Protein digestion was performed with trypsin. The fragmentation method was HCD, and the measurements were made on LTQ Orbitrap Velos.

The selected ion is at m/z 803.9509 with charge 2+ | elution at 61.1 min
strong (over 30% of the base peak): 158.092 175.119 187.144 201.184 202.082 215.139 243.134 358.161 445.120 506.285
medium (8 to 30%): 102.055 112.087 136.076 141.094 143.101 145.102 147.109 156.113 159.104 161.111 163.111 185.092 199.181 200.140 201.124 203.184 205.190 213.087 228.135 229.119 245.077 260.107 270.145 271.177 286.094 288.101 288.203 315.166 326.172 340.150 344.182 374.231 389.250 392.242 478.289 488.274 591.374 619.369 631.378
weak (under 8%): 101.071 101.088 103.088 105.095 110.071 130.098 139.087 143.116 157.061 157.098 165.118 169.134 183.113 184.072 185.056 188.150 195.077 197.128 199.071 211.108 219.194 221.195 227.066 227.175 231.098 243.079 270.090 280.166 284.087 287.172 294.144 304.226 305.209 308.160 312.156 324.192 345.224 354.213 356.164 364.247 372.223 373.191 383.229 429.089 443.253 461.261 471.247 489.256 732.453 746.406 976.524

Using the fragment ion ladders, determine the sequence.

Since the precursor at m/z 803.9509 has charge 2+, its neutral mass is 1605.887 Da.

Series: y; read from: C-terminus; start: water plus a proton (19.018):
y1 175.119: +156.101 = R
y2 288.203: +113.084 = L/I
y3 389.250: +101.047 = T
y5 631.378: +242.128 = maybe E + L/I; order not shown
y6 746.406: +115.028 = D
Taking the last y ion from MH+ leaves 860.49 = a gap, not read here

b series (read from the N-terminus; start 1.007, a proton):
b1 392.242: +391.235 = S with the terminal +304.21
b2 506.285: +114.043 = N
b3 619.369: +113.084 = L/I
b4 732.453: +113.084 = L/I
b6 976.524: +244.071 = maybe D + E, or M(+15.99) + P; order not shown

Given the precursor mass, the b ion at 732.453 and the y ion at 746.406 break bonds that are 129.04 apart: E

That gives (itraq8)-SNLLED{242.128}TLR; these steps do not settle the rest. I and L are not distinguished.

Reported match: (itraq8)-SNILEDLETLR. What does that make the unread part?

242.128 = LE (calculated 242.127)
Calculated mass 1605.888 Da; observed 1605.887 Da.

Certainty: almost certain, 99%
Labelled peaks: 175.119 is y1 +R | 288.203 is y2 +L | 389.250 is y3 +T | 631.378 is y5 +LE | 746.406 is y6 +D | 392.242 is b1 +(itraq8)-S | 506.285 is b2 +N | 619.369 is b3 +I | 732.453 is b4 +L | 976.524 is b6 +ED | 158.092 is y1-NH3 | 271.177 is y2-NH3 | 372.223 is y3-NH3 | 488.274 is b2-H2O | 489.256 is b2-NH3 | 364.247 is a1 | 478.289 is a2 | 591.374 is a3 | 326.172 is int. LET-H2O | 340.150 is int. LED-H2O | 344.182 is int. LET | 358.161 is int. LED | 471.247 is int. ILED | 102.055 is immonium E | 112.087 is immonium R-NH3 | 305.209 is whole tag